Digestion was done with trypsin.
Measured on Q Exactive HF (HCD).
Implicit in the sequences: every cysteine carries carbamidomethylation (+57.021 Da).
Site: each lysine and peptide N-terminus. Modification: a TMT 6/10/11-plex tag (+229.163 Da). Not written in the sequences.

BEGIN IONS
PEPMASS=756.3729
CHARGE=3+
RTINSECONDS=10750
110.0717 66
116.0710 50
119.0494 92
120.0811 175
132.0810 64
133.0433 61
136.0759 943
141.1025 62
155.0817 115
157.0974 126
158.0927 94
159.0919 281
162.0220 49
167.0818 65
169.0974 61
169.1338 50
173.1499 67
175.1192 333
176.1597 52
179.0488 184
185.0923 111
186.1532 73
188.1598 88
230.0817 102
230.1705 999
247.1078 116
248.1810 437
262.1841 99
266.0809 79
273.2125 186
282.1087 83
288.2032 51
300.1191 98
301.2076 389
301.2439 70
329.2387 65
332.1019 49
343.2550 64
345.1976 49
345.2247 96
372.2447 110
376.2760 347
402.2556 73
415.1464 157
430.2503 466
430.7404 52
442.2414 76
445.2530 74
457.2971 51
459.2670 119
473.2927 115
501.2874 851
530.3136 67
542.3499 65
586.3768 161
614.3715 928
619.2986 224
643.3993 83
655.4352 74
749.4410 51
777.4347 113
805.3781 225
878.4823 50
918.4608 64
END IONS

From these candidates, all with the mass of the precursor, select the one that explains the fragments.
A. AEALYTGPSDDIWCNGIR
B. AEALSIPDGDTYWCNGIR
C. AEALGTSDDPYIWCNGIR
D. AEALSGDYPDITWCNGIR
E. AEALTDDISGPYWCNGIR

Which one? A, AEALYTGPSDDIWCNGIR. Counting the matched b and y ions gives 13 for A, 10 for B, 11 for C, 10 for D and 10 for E.

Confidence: secure
Matched peaks: whole tag = 230.17, Imm-Y = 136.08, b4 = 614.37, b3 = 501.29, b2 = 430.25, b1 = 301.21, y1 = 175.12, Imm-W = 159.09, y6 = 805.38, y5 = 619.30, a1 = 273.21, a4 = 586.38, int PSDD = 415.15, int PS-28 = 157.10, y4 = 459.27, a3 = 473.29, int GP = 155.08, b5 = 777.43, int PS = 185.09, int PSD = 300.12, y3 = 345.22, y1-17 = 158.09, int PSD-18 = 282.11, y4-17 = 442.24, a2 = 402.26, int PS-18 = 167.08, y7 = 918.46, Imm-C(cam) = 133.04, a5 = 749.44, y2 = 288.20, b6 = 878.48, int CNG = 332.10